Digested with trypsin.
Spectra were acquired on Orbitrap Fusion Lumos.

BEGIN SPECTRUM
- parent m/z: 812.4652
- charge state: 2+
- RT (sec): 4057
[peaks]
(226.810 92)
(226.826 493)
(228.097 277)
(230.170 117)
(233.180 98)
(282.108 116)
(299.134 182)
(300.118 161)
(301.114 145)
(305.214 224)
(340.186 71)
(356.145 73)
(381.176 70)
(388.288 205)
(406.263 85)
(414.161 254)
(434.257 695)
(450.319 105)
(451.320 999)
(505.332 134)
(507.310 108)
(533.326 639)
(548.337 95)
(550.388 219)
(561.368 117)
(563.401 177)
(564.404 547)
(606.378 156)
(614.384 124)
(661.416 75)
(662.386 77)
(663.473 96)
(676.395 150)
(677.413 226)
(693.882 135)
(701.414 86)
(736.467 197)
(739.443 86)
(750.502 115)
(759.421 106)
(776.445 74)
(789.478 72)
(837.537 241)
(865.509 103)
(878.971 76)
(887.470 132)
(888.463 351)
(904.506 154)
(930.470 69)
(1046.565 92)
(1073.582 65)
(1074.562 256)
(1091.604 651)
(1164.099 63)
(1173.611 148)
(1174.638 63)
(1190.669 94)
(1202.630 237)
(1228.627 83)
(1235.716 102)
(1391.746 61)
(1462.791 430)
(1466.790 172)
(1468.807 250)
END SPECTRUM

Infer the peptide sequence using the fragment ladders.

The precursor at m/z 812.4652 with charge 2+ has a neutral mass of 1622.916 Da.

Take water plus a proton (19.018) as the start and read the y series from the C-terminus:
y1 451.320: +432.302 = K(+304.21)
y2 550.388: +99.068 = V
y3 736.467: +186.079 = W
y4 865.509: +129.042 = E
y6 1091.604: +226.095 = tentatively E + P, order unknown
y7 1190.669: +99.065 = V
Taking the last y ion from MH+ leaves 433.25 = E with the terminal +304.21

b series, read from the N-terminus, starting from a proton (1.007):
b1 434.257: +433.250 = E with the terminal +304.21
b2 533.326: +99.069 = V
b4 759.421: +226.095 = tentatively E + P, order unknown
b5 888.463: +129.042 = E
b7 1173.611: +285.148 = tentatively E + R, or V + W, order unknown
MH+ less water exceeds the last b ion by 432.30, corresponding to K(+304.21)

Reading, N- to C-terminus: [TMTpro]-EV<gap 226.095>EWVK[TMTpro] (unresolved stretches are given as masses).

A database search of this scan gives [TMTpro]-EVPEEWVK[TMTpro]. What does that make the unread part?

Gap 226.095 -> PE (226.095)
The peptide's calculated mass is 1622.917 Da.

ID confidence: 0.99
Peaks accounted for: tag ion = 305.214; internal-PEE = 356.145; a1 = 406.263; b1 = 434.257; y1 = 451.320; a2 = 505.332; b2 = 533.326; y2 = 550.388; y3 = 736.467; b4 = 759.421; y4 = 865.509; b5 = 888.463; y6 = 1091.604; b7 = 1173.611; y7 = 1190.669